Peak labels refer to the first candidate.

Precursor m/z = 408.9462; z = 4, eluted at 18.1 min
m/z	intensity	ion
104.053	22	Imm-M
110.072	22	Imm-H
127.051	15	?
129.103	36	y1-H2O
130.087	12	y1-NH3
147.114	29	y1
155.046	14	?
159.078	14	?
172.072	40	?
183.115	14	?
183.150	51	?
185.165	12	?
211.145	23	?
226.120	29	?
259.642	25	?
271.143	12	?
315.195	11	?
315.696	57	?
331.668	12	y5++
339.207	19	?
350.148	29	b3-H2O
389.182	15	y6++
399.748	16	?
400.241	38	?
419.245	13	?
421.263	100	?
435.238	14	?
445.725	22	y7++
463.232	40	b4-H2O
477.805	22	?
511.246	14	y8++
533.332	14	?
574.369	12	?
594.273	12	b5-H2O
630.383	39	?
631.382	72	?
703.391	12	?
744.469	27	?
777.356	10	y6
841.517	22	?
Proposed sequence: ETHLMMLDHYSQK
Conf.: good, 90%
Alternatives: none
Modifications: none | Explained intensity: 27% | Backbone bonds with an ion: 5 of 12 | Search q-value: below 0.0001 | Protein match: Aldehyde dehydrogenase B (DEACI_0771, A0A8S0WW96) | Position in protein: 464-476 | Protein's organism: Acididesulfobacillus acetoxydans | Precursor neutral mass: 1631.756 Da
Probable co-eluting peptide: GNVLPIGGLKEK (3+), giving 172.072: b2; 271.143: b3; 631.382: y6; 744.469: y7; 841.517: y8

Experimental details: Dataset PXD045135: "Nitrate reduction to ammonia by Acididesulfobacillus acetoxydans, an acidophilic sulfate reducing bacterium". The biological source of the sample is Acididesulfobacillus acetoxydans. Sample conditions: strain: DSM 29876; material: cells; medium: anoxic basal medium with glycerol and yeast extract; time: mid-exponential phase; treatment: nitrate as electron acceptor (20 mM nitrate). The digesting enzyme was trypsin. Peptides were fragmented with HCD and the spectra were recorded on Orbitrap Exploris 480.